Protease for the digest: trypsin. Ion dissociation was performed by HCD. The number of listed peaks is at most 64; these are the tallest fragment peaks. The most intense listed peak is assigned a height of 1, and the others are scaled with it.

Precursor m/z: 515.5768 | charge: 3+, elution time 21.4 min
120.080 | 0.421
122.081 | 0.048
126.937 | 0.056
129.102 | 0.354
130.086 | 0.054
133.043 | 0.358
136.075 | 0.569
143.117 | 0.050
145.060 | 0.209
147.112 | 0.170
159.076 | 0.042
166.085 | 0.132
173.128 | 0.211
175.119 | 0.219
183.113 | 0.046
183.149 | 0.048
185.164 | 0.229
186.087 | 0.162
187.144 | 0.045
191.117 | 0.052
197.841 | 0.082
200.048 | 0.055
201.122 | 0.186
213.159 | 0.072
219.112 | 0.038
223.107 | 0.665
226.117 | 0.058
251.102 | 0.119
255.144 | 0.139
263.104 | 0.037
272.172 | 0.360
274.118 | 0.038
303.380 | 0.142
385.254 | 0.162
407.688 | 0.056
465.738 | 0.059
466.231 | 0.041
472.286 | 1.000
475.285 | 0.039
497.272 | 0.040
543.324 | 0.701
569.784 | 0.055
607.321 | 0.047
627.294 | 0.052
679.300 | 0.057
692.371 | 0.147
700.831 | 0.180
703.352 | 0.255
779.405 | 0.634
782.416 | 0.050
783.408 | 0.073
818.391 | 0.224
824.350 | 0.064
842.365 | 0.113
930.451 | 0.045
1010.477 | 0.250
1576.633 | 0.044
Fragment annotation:
mz,ion
175.119,y1 +R
272.172,y2 +P
385.254,y3 +I
472.286,y4 +S
543.324,y5 +A
703.352,y6 +C(+57.02)
1010.477,y9 +GSY
569.784,y10++ +K
627.294,y11++ +D
700.831,y12++ +F
145.060,b2 +GS
679.300,b7
842.365,b8 +Y
255.144,y2-NH3
274.118,b3-H2O
824.350,b8-H2O
159.076,internal-AS
173.128,internal-SI-CO
183.113,internal-SI-H2O
201.122,internal-SI
223.107,internal-SY-CO
251.102,internal-SY
263.104,internal-FD
120.080,imm(F)
133.043,imm(C(cam))
136.075,imm(Y)
Potential peptides: {"GSFDKGSYC(+57.02)ASIPR": 0.99}
PTMs: carbamidomethylation on C9
Matched intensity: 66%
Order not shown by the fragments: G1-S2, G6-S7